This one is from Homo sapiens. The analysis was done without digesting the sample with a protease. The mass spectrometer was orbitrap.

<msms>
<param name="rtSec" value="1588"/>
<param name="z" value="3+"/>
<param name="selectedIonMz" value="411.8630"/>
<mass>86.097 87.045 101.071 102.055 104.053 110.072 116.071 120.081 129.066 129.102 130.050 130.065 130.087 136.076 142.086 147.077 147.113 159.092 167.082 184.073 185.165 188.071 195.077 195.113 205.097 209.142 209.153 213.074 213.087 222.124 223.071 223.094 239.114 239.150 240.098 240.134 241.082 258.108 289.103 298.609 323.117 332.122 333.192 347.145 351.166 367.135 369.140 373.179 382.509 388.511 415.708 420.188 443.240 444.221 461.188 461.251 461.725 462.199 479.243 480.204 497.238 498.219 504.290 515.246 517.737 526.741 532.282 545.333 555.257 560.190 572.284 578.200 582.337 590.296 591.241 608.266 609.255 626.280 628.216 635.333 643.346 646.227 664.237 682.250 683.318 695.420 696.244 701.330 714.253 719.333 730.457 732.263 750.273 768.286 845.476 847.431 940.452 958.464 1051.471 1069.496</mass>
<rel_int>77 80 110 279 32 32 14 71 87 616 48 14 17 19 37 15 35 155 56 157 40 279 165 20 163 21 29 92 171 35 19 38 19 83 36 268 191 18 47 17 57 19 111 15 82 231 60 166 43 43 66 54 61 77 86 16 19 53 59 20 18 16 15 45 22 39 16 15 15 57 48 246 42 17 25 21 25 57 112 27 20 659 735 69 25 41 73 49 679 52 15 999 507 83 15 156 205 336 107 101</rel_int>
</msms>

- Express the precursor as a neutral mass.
  1232.567 Da, the result of (m/z minus 1.00728) times 3.

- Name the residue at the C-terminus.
  Tryptophan (W).

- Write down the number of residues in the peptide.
  Its length is 9 residues.

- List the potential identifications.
  EEQKEEQKW
Estimated confidence: confident
Other possibilities: none

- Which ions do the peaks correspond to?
  205.10 y1 +W; 333.19 y2 +K; 461.25 y3 +Q; 590.30 y4 +E; 719.33 y5 +E; 847.43 y6 +K; 515.25 b4; 443.24 y3-18; 444.22 y3-17; 572.28 y4-18; 701.33 y5-18; 351.17 y5-18^2+; 415.71 y6-17^2+; 958.46 y7-17; 479.24 y7-18^2+; 241.08 b2-18; 369.14 b3-18; 497.24 b4-18; 498.22 b4-17; 626.28 b5-18; 102.06 a1; 101.07 imm(Q); 159.09 imm(W)

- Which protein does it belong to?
  Probable ATP-dependent RNA helicase DDX60 (DDX60, Q8IY21), residues 593 to 601.

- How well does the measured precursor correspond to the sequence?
  Referenced to the computed m/z of 411.8631, the error is -0.1 ppm.